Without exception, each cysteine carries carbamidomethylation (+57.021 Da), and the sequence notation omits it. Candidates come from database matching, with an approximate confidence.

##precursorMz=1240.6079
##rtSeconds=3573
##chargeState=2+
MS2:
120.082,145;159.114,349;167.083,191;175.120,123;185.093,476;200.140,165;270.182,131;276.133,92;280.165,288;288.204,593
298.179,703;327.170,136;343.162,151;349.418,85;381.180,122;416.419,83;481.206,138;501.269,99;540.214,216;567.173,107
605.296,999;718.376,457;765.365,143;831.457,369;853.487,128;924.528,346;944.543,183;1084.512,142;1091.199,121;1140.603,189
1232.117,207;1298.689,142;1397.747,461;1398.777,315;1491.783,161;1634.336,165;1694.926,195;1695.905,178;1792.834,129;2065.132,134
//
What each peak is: F immonium 120.08 | y1 175.12 | a2 200.14 | y2 288.20 | b3 343.16 | y5 605.30 | y6 718.38 | y7 831.46 | y8 944.54 | y13 1491.78
Assignment: QVDMTLDADTANNFLLISDDLR
Posterior probability: 90%
Mods: none
Mass error: +4.5 ppm
Matched intensity: 35%
Backbone bonds with an ion: 8 of 21

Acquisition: The material is from Homo sapiens. Fragment ions were generated by HCD.